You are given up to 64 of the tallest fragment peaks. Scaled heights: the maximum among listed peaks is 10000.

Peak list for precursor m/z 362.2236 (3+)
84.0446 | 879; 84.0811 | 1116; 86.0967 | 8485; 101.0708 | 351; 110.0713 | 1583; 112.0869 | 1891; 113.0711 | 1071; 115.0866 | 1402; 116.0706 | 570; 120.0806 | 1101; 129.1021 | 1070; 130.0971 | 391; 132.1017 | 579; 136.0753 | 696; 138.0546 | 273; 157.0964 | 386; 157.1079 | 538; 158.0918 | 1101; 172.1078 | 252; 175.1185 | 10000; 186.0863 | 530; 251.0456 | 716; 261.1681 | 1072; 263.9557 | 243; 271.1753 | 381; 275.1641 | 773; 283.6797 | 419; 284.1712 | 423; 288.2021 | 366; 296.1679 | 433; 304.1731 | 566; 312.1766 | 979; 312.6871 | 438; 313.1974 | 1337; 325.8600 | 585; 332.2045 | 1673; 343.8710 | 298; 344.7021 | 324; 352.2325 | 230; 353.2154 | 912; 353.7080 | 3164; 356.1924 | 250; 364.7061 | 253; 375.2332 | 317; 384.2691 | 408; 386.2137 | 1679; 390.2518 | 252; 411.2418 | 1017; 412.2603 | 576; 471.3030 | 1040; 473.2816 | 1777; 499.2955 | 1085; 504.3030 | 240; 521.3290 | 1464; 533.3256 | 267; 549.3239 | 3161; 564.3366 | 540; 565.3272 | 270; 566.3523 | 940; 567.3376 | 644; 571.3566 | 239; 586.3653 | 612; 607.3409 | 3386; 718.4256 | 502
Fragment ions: 175.1185 y1; 288.2021 y2; 473.2816 y4; 586.3653 y5; 386.2137 b3; 499.2955 b4; 157.1079 y1-18; 158.0918 y1-17; 271.1753 y2-17; 471.3030 a4; 84.0446 imm(Q-17); 86.0967 imm(L/I); 101.0708 imm(Q); 112.0869 imm(R-17)
Putative peptide: RTQLLGQLR
Est. probability: 99%
Elemental formula: C46H85N17O13
Share of listed intensity explained: 43%
Species: Homo sapiens
Precursor neutral mass: 1083.649 Da
Stretches of unproven order: R1-Q3, G6-Q7

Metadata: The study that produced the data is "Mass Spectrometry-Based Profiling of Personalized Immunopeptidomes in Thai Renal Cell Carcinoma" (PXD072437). Taxon: Homo sapiens. Immunopeptidomes of renal cell carcinoma tumours from 13 patients were profiled to find tumour-specific HLA class I ligands and neoantigens. Patient exome sequencing gave personalised protein databases. Peptides were identified by database search and de novo sequencing, and each tumour's peptides were fractionated and run as a fraction series. Experimental condition: material: kidney tumour tissue; clinical group: renal cell carcinoma; extract: HLA class I immunopeptides (W6/32 immunoprecipitation); fraction: 2. The peptides were measured without protease digestion. The instrument was Q Exactive HF.